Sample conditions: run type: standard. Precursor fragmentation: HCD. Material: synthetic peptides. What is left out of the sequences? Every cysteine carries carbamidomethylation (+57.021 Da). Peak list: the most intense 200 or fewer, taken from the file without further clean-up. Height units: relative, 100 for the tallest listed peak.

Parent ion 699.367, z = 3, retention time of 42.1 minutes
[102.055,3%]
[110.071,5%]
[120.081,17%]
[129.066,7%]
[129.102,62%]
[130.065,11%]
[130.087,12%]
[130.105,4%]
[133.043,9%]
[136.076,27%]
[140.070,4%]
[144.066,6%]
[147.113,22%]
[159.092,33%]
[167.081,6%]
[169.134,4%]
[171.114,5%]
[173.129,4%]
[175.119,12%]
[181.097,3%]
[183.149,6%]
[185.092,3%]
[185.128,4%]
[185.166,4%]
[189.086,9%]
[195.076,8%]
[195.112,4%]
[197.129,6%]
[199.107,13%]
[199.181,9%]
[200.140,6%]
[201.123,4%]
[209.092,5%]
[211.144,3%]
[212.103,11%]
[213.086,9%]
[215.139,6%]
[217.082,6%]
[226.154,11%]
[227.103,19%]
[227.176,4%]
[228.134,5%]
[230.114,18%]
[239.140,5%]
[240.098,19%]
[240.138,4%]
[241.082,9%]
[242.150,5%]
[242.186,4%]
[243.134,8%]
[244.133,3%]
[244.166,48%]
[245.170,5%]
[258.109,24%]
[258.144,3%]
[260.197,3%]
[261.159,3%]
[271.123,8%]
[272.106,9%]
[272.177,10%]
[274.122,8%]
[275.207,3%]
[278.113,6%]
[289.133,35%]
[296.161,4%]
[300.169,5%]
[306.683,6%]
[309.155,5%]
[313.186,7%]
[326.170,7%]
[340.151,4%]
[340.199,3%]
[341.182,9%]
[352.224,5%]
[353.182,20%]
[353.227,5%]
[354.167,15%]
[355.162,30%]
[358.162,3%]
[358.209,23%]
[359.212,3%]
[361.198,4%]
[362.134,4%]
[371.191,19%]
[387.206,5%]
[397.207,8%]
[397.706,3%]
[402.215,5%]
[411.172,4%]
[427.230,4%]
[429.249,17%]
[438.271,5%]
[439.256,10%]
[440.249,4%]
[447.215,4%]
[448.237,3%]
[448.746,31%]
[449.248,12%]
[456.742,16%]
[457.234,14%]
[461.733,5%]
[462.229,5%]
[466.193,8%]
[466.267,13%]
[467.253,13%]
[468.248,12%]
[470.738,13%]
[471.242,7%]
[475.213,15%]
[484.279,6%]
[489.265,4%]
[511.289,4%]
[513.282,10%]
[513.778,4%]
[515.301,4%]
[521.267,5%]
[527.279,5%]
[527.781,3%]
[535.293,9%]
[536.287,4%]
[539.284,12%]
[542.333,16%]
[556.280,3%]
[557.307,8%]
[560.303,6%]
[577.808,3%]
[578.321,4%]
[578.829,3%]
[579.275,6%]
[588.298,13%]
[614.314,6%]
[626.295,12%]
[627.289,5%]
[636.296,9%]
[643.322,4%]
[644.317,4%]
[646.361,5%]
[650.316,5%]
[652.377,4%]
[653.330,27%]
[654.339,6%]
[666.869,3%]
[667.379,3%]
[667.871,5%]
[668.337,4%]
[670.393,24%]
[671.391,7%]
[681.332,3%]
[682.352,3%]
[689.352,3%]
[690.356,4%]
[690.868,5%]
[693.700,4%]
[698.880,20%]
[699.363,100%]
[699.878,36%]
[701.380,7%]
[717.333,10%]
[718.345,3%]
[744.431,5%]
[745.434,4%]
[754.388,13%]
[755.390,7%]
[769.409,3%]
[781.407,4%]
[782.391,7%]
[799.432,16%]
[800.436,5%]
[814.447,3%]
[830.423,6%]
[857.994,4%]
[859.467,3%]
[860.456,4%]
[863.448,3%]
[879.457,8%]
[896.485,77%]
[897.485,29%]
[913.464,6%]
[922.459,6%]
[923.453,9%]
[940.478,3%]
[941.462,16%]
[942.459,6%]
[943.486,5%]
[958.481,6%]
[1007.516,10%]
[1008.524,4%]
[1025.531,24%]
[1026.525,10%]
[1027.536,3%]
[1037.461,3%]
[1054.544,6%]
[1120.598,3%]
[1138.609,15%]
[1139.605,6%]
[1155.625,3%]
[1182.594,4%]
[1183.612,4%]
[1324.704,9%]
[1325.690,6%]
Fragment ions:
| m/z | ion |
|---|---|
| 699.363 | parent³⁺ |
| 896.485 | y8 |
| 129.102 | y1-H2O |
| 244.166 | y2 |
| 289.133 | int(CK) |
| 159.092 | imm(W) |
| 448.746 | y8²⁺ |
| 355.162 | int(PEQ) |
| 897.485 | y8+i |
| 653.330 | int(PEQLAN) |
| 1025.531 | y9 |
| 670.393 | y6 |
| 258.109 | b2 |
| 358.209 | y3 |
| 147.113 | y1 |
| 353.182 | b3-H2O |
| 227.103 | int(EP) |
| 240.098 | b2-H2O |
| 371.191 | b3 |
| 230.114 | a2 |
| 429.249 | y4 |
| 542.333 | y5 |
| 799.432 | y7 |
| 941.462 | b7-NH3 |
| 354.167 | b3-NH3 |
| 1138.609 | y10 |
| 475.213 | int(CKW) |
| 754.388 | b6-H2O |
| 199.107 | int(EP-CO) |
| 467.253 | b4-NH3 |
| 588.298 | int(ICKW) |
| 470.738 | b7-H2O²⁺ |
| 466.267 | b4-H2O |
| 539.284 | int(PEQLA) |
| 449.248 | y8²⁺+i |
| 130.087 | y1-NH3 |
| 468.248 | int(PEQL) |
| 626.295 | b5-H2O |
| 212.103 | int(NP) |
| 226.154 | y2-H2O |
| 272.177 | int(WI-CO) |
| 1007.516 | y9-H2O |
| 241.082 | b2-NH3 |
| 1324.704 | y11 |
| 199.181 | int(LI-CO) |
| 341.182 | y3-NH3 |
| 133.043 | imm(C(cam)) |
| 243.134 | int(EL) |
| 274.122 | int(IC) |
| 879.457 | y8-NH3 |
| 557.307 | int(KWIE) |
| 671.391 | y6+i |
| 313.186 | int(QLA) |
| 471.242 | b7-H2O²⁺+i |
| 755.390 | b6-H2O+i |
| 215.139 | int(EL-CO) |
| 654.339 | int(PEQLAN)+i |
| 484.279 | b4 |
| 1054.544 | b8-NH3 |
| 1139.605 | y10+i |
| 958.481 | b7 |
| 942.459 | b7-NH3+i |
| 242.150 | int(QL) |
| 209.092 | int(EP-H2O) |
| 527.279 | b8-H2O²⁺ |
| 300.169 | int(WI) |
| 402.215 | int(ICK) |
| 627.289 | b5-NH3 |
| 387.206 | int(LIC) |
| 800.436 | y7+i |
| 245.170 | y2+i |
| 644.317 | b5 |
| 130.105 | y1-H2O+i |
| 427.230 | int(QLAN) |
| 185.128 | int(LA) |
| 1008.524 | y9-H2O+i |
| 227.176 | int(LI) |
| 693.700 | parent-NH3³⁺ |
| 515.301 | int(LICK) |
| 536.287 | b8²⁺ |
| 1182.594 | b9-H2O |
| 359.212 | y3+i |
| 940.478 | b7-H2O |
| 102.055 | imm(E) |
| 863.448 | y14²⁺ |
| 1120.598 | y10-H2O |
| 527.781 | b8-H2O²⁺+i |
| 340.199 | y3-H2O |
Candidate sequences: {"QELICKWIEPEQLANPK": "99%"}
PTMs: only the fixed ones
Chemical formula: C94H150N24O28S
Cleavages seen: 15 of 16
Residues the ladder does not order: Q1-E2